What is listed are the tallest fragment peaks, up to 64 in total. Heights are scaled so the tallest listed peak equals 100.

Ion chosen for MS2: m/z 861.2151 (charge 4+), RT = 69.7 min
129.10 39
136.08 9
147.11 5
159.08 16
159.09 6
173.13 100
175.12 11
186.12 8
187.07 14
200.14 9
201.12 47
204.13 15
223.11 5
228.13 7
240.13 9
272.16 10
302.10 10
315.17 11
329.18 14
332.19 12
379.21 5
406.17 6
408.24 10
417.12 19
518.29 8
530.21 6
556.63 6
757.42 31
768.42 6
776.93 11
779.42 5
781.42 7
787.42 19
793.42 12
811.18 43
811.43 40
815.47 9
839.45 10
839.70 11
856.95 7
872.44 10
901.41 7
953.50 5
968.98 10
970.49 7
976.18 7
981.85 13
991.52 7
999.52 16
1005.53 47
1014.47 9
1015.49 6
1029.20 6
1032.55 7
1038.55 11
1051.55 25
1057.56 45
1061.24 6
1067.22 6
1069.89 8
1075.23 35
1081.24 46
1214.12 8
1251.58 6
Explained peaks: a2 173.13 | y1 175.12 | b2 201.12 | int. AGV 228.13 | b3 272.16 | b4 329.18 | y6++ 408.24 | y12+++ 518.29 | y13+++ 556.63 | y12-NH3++ 768.42 | y12++ 776.93 | y18+++ 787.42 | y26++++ 793.42 | y27++++ 811.18 | y27++++ iso1 811.43 | y6 815.47 | y28++++ 839.45 | y28++++ iso1 839.70 | precursor-NH3++++ 856.95 | y23+++ 981.85 | y24+++ 1005.53 | y25+++ 1038.55 | y26+++ 1057.56 | y27+++ 1081.24
ID: SLAGVANQLLDRFIFEDQIRPQDREELLR - 0.90
Modifications: none | Elemental formula: C151H245N45O47 | Monoisotopic mass: 3440.8165 Da | Precursor mass error: +4.3 ppm | Share of listed intensity explained: 55% | Organism: Homo sapiens | Residues the ladder does not order: N7-D11, R12-E16, Q18-D23, R24-L28

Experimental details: Organism(s): Homo sapiens. Conditions of this sample: clinical group: histologically normal; time: fetal; material: liver; extract: basic reversed-phase peptide fractionation; method: basic reversed-phase fractionation, LTQ Orbitrap Elite; fraction: 02. Fragmentation technique: HCD.